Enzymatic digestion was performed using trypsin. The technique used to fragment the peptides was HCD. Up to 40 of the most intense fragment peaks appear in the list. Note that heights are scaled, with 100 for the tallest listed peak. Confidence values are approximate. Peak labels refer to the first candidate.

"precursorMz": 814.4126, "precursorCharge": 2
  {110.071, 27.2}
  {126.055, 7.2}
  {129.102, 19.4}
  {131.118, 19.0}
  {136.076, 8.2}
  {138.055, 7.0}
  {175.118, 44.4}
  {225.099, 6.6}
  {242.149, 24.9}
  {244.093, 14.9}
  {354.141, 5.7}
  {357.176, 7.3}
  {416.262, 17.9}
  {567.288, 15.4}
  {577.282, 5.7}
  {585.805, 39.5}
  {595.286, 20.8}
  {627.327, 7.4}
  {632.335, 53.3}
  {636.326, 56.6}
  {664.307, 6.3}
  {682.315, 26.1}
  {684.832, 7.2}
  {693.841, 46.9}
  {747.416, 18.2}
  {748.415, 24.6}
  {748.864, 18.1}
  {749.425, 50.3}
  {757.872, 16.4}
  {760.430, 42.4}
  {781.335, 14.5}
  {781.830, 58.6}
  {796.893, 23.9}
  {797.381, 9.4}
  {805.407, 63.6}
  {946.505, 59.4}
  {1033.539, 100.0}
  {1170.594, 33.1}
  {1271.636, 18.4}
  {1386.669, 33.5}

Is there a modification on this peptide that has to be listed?
No modifications to list.

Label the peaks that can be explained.
175.118: y1
416.262: y3
632.335: y5
760.430: y6
946.505: y7
1033.539: y8
1170.594: y9
585.805: y9^2+
1271.636: y10
636.326: y10^2+
1386.669: y11
693.841: y11^2+
757.872: y12^2+
242.149: b2
357.176: b3
595.286: b5
682.315: b6
627.327: y10-H2O^2+
684.832: y11-H2O^2+
748.864: y12-H2O^2+
577.282: b5-H2O
664.307: b6-H2O
567.288: a5
805.407: prec-H2O^2+
225.099: internal-HS
244.093: internal-QD
354.141: internal-DTH
110.071: Imm-H

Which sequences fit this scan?
LQDTHSWKSELQR, probability 0.99

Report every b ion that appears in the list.
b2, b3, b5 and b6.